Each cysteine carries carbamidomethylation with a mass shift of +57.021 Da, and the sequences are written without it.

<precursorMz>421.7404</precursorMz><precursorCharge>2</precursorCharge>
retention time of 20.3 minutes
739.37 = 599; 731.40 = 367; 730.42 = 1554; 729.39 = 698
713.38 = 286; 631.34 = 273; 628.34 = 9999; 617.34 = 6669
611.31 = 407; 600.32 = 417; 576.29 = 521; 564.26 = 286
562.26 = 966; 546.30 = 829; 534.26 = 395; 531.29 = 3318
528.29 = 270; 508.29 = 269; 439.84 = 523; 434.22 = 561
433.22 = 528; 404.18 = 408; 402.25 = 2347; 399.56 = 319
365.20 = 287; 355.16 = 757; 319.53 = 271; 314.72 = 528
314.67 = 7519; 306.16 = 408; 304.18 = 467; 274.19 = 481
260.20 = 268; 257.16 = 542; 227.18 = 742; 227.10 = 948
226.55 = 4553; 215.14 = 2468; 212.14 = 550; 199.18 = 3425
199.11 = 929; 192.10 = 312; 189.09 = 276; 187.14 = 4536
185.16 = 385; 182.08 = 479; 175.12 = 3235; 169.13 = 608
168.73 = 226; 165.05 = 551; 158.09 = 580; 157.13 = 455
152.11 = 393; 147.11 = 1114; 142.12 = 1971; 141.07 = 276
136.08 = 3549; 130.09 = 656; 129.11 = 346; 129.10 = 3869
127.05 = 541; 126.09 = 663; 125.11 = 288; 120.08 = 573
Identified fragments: y_1 = 175.12, y_2 = 274.19, y_3 = 402.25, y_4 = 531.29, y_5 = 628.34, y_5 2+ = 314.67, y_6 = 729.39, y_6 2+ = 365.20, b_2 = 215.14, y_1-NH3 = 158.09, y_2-NH3 = 257.16, y_5-NH3 = 611.31, y_5-NH3 2+ = 306.16, a_2 = 187.14, internal-TP = 199.11, internal-PE = 227.10, internal-PEQ = 355.16, imm(R) = 129.11
Proposed peptide: ITPEQVR (99%)
Monoisotopic mass: 841.4658 Da | Bond coverage: 6 of 6 | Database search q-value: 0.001 | Protein's organism: Fervidobacterium changbaicum | Stretches of unproven order: none

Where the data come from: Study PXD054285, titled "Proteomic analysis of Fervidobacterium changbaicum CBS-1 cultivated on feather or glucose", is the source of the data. The sample was prepared from Fervidobacterium changbaicum. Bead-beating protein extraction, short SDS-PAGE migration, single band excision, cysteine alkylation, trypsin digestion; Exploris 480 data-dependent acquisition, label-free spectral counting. Sample conditions: strain: CBS-1; genome: CP026721. Cleavage enzyme: trypsin. Instrument of acquisition: Orbitrap Exploris 480.